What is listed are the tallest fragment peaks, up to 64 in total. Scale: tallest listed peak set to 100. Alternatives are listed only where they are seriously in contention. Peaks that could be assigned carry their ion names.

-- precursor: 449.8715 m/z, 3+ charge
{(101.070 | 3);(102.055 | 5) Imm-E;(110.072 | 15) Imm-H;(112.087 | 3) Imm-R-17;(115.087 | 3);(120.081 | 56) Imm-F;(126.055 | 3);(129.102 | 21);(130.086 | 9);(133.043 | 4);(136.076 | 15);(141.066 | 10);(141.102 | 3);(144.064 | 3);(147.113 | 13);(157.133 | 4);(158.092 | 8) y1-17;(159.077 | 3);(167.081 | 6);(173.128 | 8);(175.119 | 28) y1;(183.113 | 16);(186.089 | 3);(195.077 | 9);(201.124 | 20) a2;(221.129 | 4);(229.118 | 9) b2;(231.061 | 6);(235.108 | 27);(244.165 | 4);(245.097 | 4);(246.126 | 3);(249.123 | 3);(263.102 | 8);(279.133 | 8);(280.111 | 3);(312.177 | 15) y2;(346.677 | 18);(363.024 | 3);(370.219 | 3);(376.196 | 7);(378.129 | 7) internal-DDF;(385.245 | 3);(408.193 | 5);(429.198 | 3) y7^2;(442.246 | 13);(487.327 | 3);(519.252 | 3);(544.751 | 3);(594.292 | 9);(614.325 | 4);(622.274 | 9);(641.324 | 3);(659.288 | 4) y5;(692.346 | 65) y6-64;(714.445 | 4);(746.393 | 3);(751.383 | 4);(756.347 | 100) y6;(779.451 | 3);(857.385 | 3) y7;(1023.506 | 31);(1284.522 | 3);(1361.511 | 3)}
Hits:
1. LDDFTPM[Oxidation]AEHR (99%)
Mods: oxidation on M7
Molecular formula: C57H86N16O20S
Intensity explained: 50%
Backbone bonds with an ion: 6 of 10
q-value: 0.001
From protein: Dynein-1, subspecies f (Dhc98D, Q9VAV5)
Species: Drosophila melanogaster
Observed mass: 1346.593 Da
Order not shown by the fragments: L1-D2, D3-F4, M7-E9

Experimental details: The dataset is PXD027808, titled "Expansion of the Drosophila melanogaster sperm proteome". The specimen is from Drosophila melanogaster. Sperm in LDS buffer with reducing agent, 1D SDS-PAGE, in-gel trypsin digestion; nano C18 EASY-spray column, 120 min acetonitrile gradient; Q Exactive, data-dependent Top 20 MS/MS. Recorded for this sample: strain: w1118; material: sperm from seminal vesicles; time: 7 days old; medium: cornmeal medium. The peptides result from digestion with trypsin. Instrument for these spectra: Q Exactive.